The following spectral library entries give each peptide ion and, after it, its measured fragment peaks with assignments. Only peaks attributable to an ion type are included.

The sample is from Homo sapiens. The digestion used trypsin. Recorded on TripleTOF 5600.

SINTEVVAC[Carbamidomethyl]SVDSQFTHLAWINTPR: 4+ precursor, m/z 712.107
255.141 ... 13 <y2-NH3>
272.167 ... 24 <y2>
345.145 ... 11 <internal-NTE>
373.220 ... 13 <y3>
398.202 ... 10 <b4-H2O>
399.185 ... 10 <b4-NH3>
444.211 ... 18 <internal-NTEV>
487.263 ... 38 <y4>
527.239 ... 14 <b5-H2O>
545.260 ... 18 <b5>
600.355 ... 28 <y5>
626.315 ... 21 <b6-H2O>
644.338 ... 17 <b6>
725.393 ... 15 <b7-H2O>
733.895 ... 8 <y12-NH3++>
743.395 ... 11 <b7>
786.426 ... 80 <y6>
796.411 ... 11 <b8-H2O>
834.408 ... 12 <y14-H2O++>
843.430 ... 32 <y14++>
857.471 ... 100 <y7>
892.972 ... 14 <y15++>
927.491 ... 12 <y16-H2O++>
927.972 ... 9 <y16-NH3++>
936.480 ... 22 <y16++>
970.567 ... 48 <y8>
1016.500 ... 20 <y17++>
1052.026 ... 28 <y18++>
1107.626 ... 43 <y9>
1208.656 ... 16 <y10>
1355.725 ... 21 <y11>
How sure: confident, 99%